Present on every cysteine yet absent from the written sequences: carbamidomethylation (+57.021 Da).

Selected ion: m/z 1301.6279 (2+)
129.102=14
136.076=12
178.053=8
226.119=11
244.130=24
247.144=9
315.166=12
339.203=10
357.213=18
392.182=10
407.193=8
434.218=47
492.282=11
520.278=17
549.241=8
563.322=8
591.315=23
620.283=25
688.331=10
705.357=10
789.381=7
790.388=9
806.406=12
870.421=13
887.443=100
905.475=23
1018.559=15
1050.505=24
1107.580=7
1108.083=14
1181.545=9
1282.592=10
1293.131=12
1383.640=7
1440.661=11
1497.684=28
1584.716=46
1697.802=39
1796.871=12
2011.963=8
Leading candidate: KDLYANTVLSGGTTMYPGIADRMQ (90%)
Modified residues: none
Theoretical neutral mass: 2601.2567 Da
Precursor error: -5.9 ppm
Explained intensity: 91%
Bond coverage: 19 of 23
Precursor neutral mass: 2601.241 Da
Residues the ladder does not order: K1-D2, G18-I19, R22-Q24
Ions assigned: 136.076 (imm(Y)), 226.119 (b2-H2O), 244.130 (b2), 315.166 (int. NTV), 339.203 (b3-H2O), 357.213 (b3), 392.182 (int. DLY), 434.218 (y3), 492.282 (a4), 520.278 (b4), 549.241 (y4), 563.322 (a5), 591.315 (b5), 620.283 (y5), 688.331 (b6-NH3), 705.357 (b6), 789.381 (b7-NH3), 790.388 (y7), 806.406 (b7), 870.421 (y8-NH3), 887.443 (y8), 905.475 (b8), 1018.559 (b9), 1050.505 (y9), 1181.545 (y10), 1282.592 (y11), 1293.131 (precursor-NH3++), 1383.640 (y12), 1440.661 (y13), 1497.684 (y14), 1584.716 (y15), 1697.802 (y16), 1796.871 (y17), 2011.963 (y19)

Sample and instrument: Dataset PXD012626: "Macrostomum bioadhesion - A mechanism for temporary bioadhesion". Taxon: Macrostomum lignano. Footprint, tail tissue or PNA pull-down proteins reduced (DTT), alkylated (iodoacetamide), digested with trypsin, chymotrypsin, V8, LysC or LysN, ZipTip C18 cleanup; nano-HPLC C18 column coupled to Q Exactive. The sample: strain: DV1; material: tail tissue; extract: deglycosylated. Protease used: Lys-N. Fragmentation by HCD; spectra measured on Q Exactive.